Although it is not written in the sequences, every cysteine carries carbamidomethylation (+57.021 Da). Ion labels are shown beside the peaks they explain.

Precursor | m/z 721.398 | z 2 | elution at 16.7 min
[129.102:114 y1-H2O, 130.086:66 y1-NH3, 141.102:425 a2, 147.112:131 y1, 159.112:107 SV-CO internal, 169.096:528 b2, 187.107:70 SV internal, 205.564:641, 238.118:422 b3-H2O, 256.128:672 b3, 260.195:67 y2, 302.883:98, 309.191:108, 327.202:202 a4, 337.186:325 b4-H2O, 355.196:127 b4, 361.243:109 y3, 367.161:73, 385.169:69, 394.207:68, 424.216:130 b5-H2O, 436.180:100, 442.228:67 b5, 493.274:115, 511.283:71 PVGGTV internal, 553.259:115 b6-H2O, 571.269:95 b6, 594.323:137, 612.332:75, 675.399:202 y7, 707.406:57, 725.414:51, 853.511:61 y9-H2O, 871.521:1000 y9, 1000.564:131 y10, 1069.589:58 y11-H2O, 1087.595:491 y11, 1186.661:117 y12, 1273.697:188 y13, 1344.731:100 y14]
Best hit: PASVSEPVGGTVTIK
Assignment confidence: 99%
PTMs: none
Elemental formula: C63H108N16O22
Matched intensity: 80%
Cleavages seen: 10 of 14
Precursor neutral mass: 1440.781 Da
Specificity: one end was not made by the enzyme

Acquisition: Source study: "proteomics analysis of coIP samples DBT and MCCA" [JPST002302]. Species of origin: Mus musculus. The sample: treatment: anti-DBT antibody pull-down. Protease: trypsin. These are HCD spectra acquired on Q Exactive.